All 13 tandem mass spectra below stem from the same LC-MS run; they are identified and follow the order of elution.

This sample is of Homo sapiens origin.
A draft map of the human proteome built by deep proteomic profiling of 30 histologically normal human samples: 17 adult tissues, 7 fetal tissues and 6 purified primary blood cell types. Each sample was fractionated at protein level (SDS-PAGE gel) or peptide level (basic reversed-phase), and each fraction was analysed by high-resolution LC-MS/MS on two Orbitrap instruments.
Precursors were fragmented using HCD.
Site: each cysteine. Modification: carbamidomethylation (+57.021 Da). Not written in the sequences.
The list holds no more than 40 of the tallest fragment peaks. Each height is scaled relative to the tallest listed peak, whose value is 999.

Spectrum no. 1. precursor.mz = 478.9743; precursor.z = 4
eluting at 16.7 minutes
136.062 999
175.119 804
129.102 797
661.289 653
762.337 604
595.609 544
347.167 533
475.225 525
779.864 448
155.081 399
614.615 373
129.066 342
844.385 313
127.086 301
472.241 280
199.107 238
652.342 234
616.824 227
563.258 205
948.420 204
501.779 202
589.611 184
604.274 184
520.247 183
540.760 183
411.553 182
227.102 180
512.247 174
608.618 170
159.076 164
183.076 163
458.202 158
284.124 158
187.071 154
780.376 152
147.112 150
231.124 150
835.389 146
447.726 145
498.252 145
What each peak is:
| m/z | ion |
|---|---|
| 175.119 | y1 +R |
| 347.167 | y3 +GD |
| 475.225 | y4 +Q |
| 604.274 | y5 +E |
| 661.289 | y6 +G |
| 762.337 | y7 +T |
| 779.864 | y15++ |
| 520.247 | y15+++ |
| 844.385 | y16++ +Q(+0.98) |
| 563.258 | y16+++ |
| 595.609 | y17+++ +P |
| 614.615 | y18+++ +G |
| 129.066 | b2 +AG |
| 458.202 | y4-NH3 |
| 127.086 | internal GP-CO |
| 155.081 | internal GP |
| 159.076 | internal TG |
| 187.071 | internal Q(+0.98)G |
| 199.107 | internal PQ(+0.98)-CO |
| 227.102 | internal PQ(+0.98) |
| 284.124 | internal GPQ(+0.98) |
Peptide candidates:
  AGPQ(+0.98)GPRGDKGETGEQGDR (prob. 0.99)
Protein match: Collagen alpha-1(I) chain (COL1A1, P02452) | Location: 1087-1105 | Measured neutral mass: 1911.868 Da

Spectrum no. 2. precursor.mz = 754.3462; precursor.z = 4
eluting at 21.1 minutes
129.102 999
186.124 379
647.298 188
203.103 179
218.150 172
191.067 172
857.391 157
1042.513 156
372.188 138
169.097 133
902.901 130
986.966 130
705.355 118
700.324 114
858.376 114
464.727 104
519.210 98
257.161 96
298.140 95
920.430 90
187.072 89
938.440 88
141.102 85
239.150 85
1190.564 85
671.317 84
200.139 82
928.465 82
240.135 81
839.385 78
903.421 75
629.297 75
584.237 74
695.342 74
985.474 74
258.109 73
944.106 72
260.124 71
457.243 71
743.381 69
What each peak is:
| m/z | ion |
|---|---|
| 191.067 | y2 +GD |
| 519.210 | y6 |
| 647.298 | y7 +K |
| 695.342 | y14++ |
| 902.901 | y18++ |
| 186.124 | b2 +GK |
| 257.161 | b3 +A |
| 372.188 | b4 +D |
| 464.727 | b10++ |
| 629.297 | y7-H2O |
| 169.097 | b2-NH3 |
| 239.150 | b3-H2O |
| 240.135 | b3-NH3 |
| 258.109 | internal ADA |
| 298.140 | internal PAE |
| 457.243 | internal QKAE |
Peptide candidates:
  GKADAGKEGNNPAENGDAKTDQAQKAEGAGD (prob. 0.90)
Protein match: Non-histone chromosomal protein HMG-17 (HMGN2, P05204) | Location: 58-88 | Measured neutral mass: 3013.356 Da

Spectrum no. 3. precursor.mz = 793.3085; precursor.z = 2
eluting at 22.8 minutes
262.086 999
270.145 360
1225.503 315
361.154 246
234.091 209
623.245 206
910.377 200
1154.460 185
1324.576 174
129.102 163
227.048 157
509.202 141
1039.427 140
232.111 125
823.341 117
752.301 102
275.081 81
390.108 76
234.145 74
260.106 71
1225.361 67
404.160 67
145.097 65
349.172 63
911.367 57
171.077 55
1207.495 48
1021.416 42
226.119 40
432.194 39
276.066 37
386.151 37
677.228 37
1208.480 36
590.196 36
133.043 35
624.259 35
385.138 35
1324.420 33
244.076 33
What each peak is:
| m/z | ion |
|---|---|
| 234.145 | y2 +KS |
| 349.172 | y3 +D |
| 509.202 | y4 +C |
| 623.245 | y5 +N |
| 262.086 | b2 +TC |
| 361.154 | b3 +V |
| 432.194 | b4 +A |
| 244.076 | b2-H2O |
| 234.091 | a2 |
| 232.111 | internal CV-CO |
| 260.106 | internal CV |
| 275.081 | internal NC |
| 276.066 | internal CD |
| 390.108 | internal NCD |
| 404.160 | internal CDK |
| 133.043 | C(cam) immonium |
Peptide candidates:
  TCVADESAENCDKS (prob. 0.99)
Protein match: Albumin (ALB, P02768) | Location: 76-89 | Measured neutral mass: 1584.602 Da

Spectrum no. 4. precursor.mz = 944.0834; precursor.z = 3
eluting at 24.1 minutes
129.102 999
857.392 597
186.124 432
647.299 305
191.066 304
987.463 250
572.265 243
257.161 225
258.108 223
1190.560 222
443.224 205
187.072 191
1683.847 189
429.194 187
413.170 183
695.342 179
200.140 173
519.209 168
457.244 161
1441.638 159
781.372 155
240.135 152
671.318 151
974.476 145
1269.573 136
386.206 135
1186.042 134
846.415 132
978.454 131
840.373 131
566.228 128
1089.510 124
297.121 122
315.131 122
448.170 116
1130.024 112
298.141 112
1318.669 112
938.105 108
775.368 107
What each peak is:
| m/z | ion |
|---|---|
| 191.066 | y2 +GD |
| 448.170 | y5 +EGA |
| 519.209 | y6 +A |
| 647.299 | y7 +K |
| 775.368 | y8 +Q |
| 695.342 | y14++ |
| 781.372 | y16++ +GD |
| 187.072 | b2 +AD |
| 258.108 | b3 +A |
| 315.131 | b4 +G |
| 443.224 | b5 +K |
| 572.265 | b6 +E |
| 429.194 | b9++ +GNN |
| 297.121 | b4-H2O |
| 257.161 | internal AGK |
| 298.141 | internal PAE |
| 386.206 | internal AGKE |
| 413.170 | internal PAEN(+0.98) |
| 457.244 | internal QKAE |
Peptide candidates:
  ADAGKEGNNPAEN(+0.98)GDAKTDQAQKAEGAGD (prob. 0.85)
Protein match: Non-histone chromosomal protein HMG-17 (HMGN2, P05204) | Location: 60-88 | Measured neutral mass: 2829.228 Da

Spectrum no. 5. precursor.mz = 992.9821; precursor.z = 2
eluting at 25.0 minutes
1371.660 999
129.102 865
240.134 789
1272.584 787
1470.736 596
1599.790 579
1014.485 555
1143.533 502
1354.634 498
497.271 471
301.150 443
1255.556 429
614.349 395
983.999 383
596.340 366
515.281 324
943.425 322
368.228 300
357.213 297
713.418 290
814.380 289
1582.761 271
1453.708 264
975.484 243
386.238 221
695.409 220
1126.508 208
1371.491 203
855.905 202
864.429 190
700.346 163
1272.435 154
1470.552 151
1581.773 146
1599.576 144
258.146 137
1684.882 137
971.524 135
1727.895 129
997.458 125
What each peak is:
| m/z | ion |
|---|---|
| 301.150 | y3 +PAN |
| 700.346 | y7 |
| 814.380 | y8 +N |
| 943.425 | y9 +E |
| 258.146 | b2 +EK |
| 386.238 | b3 +K |
| 515.281 | b4 +E |
| 614.349 | b5 +V |
| 713.418 | b6 +V |
| 855.905 | y16-NH3++ |
| 240.134 | b2-H2O |
| 368.228 | b3-H2O |
| 497.271 | b4-H2O |
| 596.340 | b5-H2O |
| 695.409 | b6-H2O |
| 357.213 | internal KEV |
Peptide candidates:
  EKKEVVEEAENGRDAPAN (prob. 0.99)
Protein match: Prothymosin alpha (PTMA, P06454) | Location: 19-36 | Measured neutral mass: 1983.950 Da

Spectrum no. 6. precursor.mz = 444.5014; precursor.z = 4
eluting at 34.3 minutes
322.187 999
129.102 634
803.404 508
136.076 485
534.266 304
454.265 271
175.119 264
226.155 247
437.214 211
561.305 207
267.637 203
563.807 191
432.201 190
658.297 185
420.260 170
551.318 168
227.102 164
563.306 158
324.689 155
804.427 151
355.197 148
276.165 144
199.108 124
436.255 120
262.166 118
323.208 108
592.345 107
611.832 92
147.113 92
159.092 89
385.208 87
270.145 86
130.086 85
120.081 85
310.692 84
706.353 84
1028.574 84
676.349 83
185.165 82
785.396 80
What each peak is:
| m/z | ion |
|---|---|
| 175.119 | y1 +R |
| 322.187 | y2 +F |
| 437.214 | y3 +D |
| 534.266 | y4 +P |
| 267.637 | y4++ |
| 706.353 | y6 +AT |
| 803.404 | y7 +P |
| 563.306 | y10++ +PPK |
| 611.832 | y11++ +P |
| 454.265 | b4 |
| 785.396 | y7-H2O |
| 436.255 | b4-H2O |
| 199.108 | internal TP |
| 226.155 | internal PK |
| 227.102 | internal PE |
| 270.145 | internal PAT |
| 323.208 | internal PPK |
| 355.197 | internal PEK |
| 420.260 | internal PPPK |
| 551.318 | internal PEKVP |
| 592.345 | internal PPKPAT |
| 120.081 | F immonium |
| 563.807 | y10++ M+1 |
Peptide candidates:
  VPEKVPPPKPATPDFR (prob. 0.99)
Protein match: Myosin light chain kinase, smooth muscle (MYLK, Q15746) | Location: 967-982 | Measured neutral mass: 1773.976 Da

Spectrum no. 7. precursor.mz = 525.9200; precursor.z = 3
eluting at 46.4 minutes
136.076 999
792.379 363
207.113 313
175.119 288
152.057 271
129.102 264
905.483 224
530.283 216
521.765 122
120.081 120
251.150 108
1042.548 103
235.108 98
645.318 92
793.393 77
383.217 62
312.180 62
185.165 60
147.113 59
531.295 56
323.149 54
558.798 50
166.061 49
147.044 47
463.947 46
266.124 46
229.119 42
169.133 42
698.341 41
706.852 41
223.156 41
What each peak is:
| m/z | ion |
|---|---|
| 175.119 | y1 +R |
| 312.180 | y2 +H |
| 383.217 | y3 +A |
| 530.283 | y4 +F |
| 645.318 | y5 +D |
| 792.379 | y6 +F |
| 521.765 | y8++ +HL |
| 706.852 | y12++ |
| 235.108 | b2 +YA |
| 207.113 | a2 |
| 223.156 | internal HL-CO |
| 251.150 | internal HL |
| 266.124 | internal QH |
| 323.149 | internal GQH |
| 120.081 | F immonium |
| 136.076 | Y immonium |
Peptide candidates:
  YANGQHLFDFAHR (prob. 0.99)
Protein match: Galectin-4 (LGALS4, P56470) | Location: 288-300 | Measured neutral mass: 1574.738 Da

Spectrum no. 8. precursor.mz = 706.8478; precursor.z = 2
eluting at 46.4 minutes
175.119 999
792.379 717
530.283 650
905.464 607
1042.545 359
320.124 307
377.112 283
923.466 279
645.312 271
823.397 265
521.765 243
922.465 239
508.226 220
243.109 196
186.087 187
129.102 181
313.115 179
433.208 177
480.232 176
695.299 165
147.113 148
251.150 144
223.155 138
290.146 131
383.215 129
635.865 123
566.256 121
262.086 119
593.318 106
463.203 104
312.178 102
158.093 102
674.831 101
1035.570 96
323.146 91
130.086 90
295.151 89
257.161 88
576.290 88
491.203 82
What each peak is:
| m/z | ion |
|---|---|
| 175.119 | y1 +R |
| 312.178 | y2 +H |
| 383.215 | y3 +A |
| 530.283 | y4 +F |
| 645.312 | y5 +D |
| 792.379 | y6 +F |
| 905.464 | y7 +L |
| 521.765 | y8++ +H |
| 186.087 | b2 +AN |
| 243.109 | b3 +G |
| 508.226 | b5 +QH |
| 295.151 | y2-NH3 |
| 491.203 | b5-NH3 |
| 158.093 | a2 |
| 480.232 | a5 |
| 223.155 | internal HL-CO |
| 251.150 | internal HL |
| 323.146 | internal GQH |
Peptide candidates:
  ANGQHLFDFAHR (prob. 0.99)
Protein match: Galectin-4 (LGALS4, P56470) | Location: 289-300 | Measured neutral mass: 1411.681 Da

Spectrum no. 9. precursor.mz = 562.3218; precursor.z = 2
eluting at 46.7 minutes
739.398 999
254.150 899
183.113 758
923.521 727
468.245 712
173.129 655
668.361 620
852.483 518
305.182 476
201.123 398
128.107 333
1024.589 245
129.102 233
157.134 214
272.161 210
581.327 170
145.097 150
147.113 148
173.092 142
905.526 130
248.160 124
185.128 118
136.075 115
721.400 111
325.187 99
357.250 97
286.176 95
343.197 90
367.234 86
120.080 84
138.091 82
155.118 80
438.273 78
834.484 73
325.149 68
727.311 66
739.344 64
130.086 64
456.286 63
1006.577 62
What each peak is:
| m/z | ion |
|---|---|
| 147.113 | y1 +K |
| 248.160 | y2 +T |
| 305.182 | y3 +G |
| 468.245 | y4 +Y |
| 581.327 | y5 +L |
| 668.361 | y6 +S |
| 739.398 | y7 +A |
| 852.483 | y8 +L |
| 923.521 | y9 +A |
| 201.123 | b2 +VT |
| 272.161 | b3 +A |
| 456.286 | b5 +LA |
| 129.102 | y1-H2O |
| 130.086 | y1-NH3 |
| 183.113 | b2-H2O |
| 254.150 | b3-H2O |
| 367.234 | b4-H2O |
| 438.273 | b5-H2O |
| 173.129 | a2 |
| 145.097 | internal TA-CO |
| 157.134 | internal AL-CO |
| 173.092 | internal TA |
| 185.128 | internal AL |
| 286.176 | internal TAL |
| 343.197 | internal ALAS |
| 136.075 | Y immonium |
Peptide candidates:
  VTALASLYGTK (prob. 0.99)
Protein match: Carboxypeptidase A1 (CPA1, P15085) | Location: 337-347 | Measured neutral mass: 1122.629 Da

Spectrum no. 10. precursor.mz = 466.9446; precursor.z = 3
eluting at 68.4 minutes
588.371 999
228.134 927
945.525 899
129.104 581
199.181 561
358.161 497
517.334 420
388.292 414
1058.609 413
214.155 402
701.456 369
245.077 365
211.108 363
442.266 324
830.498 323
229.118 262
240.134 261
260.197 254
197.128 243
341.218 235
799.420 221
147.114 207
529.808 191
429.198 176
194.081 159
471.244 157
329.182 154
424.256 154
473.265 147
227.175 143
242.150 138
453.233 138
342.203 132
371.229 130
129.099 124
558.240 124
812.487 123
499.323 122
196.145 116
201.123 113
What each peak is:
| m/z | ion |
|---|---|
| 147.114 | y1 +K |
| 260.197 | y2 +L |
| 388.292 | y3 +K |
| 517.334 | y4 +E |
| 588.371 | y5 +A |
| 701.456 | y6 +L |
| 830.498 | y7 +E |
| 945.525 | y8 +D |
| 473.265 | y8++ |
| 1058.609 | y9 +L |
| 529.808 | y9++ |
| 228.134 | b2 +VQ |
| 341.218 | b3 +I |
| 129.104 | y1-H2O |
| 499.323 | y4-H2O |
| 812.487 | y7-H2O |
| 211.108 | b2-NH3 |
| 199.181 | internal IL-CO |
| 201.123 | internal LD-CO |
| 214.155 | internal QI-CO |
| 227.175 | internal IL |
| 229.118 | internal LD |
| 242.150 | internal QI |
| 245.077 | internal DE |
| 329.182 | internal AEK |
| 342.203 | internal ILD |
| 358.161 | internal LDE |
| 371.229 | internal EKL |
| 429.198 | internal DELA |
| 442.266 | internal LAEK |
| 471.244 | internal ILDE |
Peptide candidates:
  VQILDELAEKLK (prob. 0.99)
Protein match: Endophilin-A2 (SH3GL1, Q99961) | Location: 230-241 | Measured neutral mass: 1397.812 Da

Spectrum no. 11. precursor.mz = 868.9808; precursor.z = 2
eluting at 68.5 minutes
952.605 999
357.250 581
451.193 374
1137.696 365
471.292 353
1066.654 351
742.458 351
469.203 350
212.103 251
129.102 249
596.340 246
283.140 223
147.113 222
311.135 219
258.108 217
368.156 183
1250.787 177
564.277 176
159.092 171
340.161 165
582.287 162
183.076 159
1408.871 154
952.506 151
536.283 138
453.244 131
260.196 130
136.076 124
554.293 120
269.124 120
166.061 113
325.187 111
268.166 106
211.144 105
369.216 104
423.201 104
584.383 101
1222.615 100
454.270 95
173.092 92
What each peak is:
| m/z | ion |
|---|---|
| 147.113 | y1 +K |
| 260.196 | y2 +L |
| 357.250 | y3 +P |
| 471.292 | y4 +N |
| 584.383 | y5 +L |
| 258.108 | b3 +EAG |
| 129.102 | y1-H2O |
| 454.270 | y4-NH3 |
| 183.076 | b2-H2O |
| 311.135 | b4-H2O |
| 368.156 | b5-H2O |
| 469.203 | b6-H2O |
| 582.287 | b7-H2O |
| 173.092 | a2 |
| 268.166 | internal PLG |
| 283.140 | internal ANP |
| 325.187 | internal NPL |
| 369.216 | internal PLGT |
| 596.340 | internal PLGTLN |
Peptide candidates:
  EAGAGTLANPLGTLNPLK (prob. 0.90)
Protein match: Secretoglobin family 3A member 1 (SCGB3A1, Q96QR1) | Location: 41-58 | Measured neutral mass: 1735.947 Da

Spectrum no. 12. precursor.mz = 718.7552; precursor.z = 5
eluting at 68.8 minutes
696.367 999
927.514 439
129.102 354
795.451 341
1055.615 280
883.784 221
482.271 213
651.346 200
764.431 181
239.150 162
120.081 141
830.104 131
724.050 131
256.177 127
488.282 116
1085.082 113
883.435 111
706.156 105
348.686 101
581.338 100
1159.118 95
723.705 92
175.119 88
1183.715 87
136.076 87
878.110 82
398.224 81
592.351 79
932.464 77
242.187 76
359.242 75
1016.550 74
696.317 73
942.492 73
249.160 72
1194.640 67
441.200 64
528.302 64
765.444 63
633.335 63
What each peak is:
| m/z | ion |
|---|---|
| 175.119 | y1 +R |
| 359.242 | y3 +IA |
| 488.282 | y4 +E |
| 651.346 | y5 +Y |
| 764.431 | y6 +L |
| 528.302 | y8++ +KY |
| 592.351 | y9++ +K |
| 723.705 | y17+++ |
| 830.104 | y20+++ +TAF |
| 883.435 | y21+++ +C |
| 256.177 | b2 +VR |
| 482.271 | b4 +PE |
| 581.338 | b5 +V |
| 696.367 | b6 +D |
| 348.686 | b6++ |
| 795.451 | b7 +V |
| 398.224 | b7++ |
| 633.335 | y5-H2O |
| 239.150 | b2-NH3 |
| 120.081 | b2-NH3++ |
| 242.187 | internal LK |
| 441.200 | internal PEVD |
| 136.076 | Y immonium |
Peptide candidates:
  VRPEVDVM(+15.99)CTAFHDNEETFLKKYLYEIAR (prob. 0.99)
Protein match: Albumin (ALB, P02768) | Location: 140-168 | Measured neutral mass: 3588.740 Da

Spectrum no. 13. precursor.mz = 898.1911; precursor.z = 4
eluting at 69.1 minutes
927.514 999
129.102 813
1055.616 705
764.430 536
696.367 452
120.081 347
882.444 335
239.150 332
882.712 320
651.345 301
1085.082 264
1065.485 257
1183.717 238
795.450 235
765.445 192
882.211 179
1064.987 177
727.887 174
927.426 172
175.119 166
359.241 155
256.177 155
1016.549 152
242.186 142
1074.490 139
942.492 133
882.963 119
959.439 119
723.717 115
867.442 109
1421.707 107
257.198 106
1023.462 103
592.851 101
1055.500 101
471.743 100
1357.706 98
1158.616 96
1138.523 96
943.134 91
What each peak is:
| m/z | ion |
|---|---|
| 175.119 | y1 +R |
| 359.241 | y3 +IA |
| 651.345 | y5 +YE |
| 764.430 | y6 +L |
| 256.177 | b2 +VR |
| 696.367 | b6 |
| 471.743 | b8++ +VM(+15.99) |
| 239.150 | b2-NH3 |
| 120.081 | b2-NH3++ |
Peptide candidates:
  VRPEVDVM(+15.99)CTAFHDNEETFLKKYLYEIAR (prob. 0.90)
Protein match: Albumin (ALB, P02768) | Location: 140-168 | Measured neutral mass: 3588.735 Da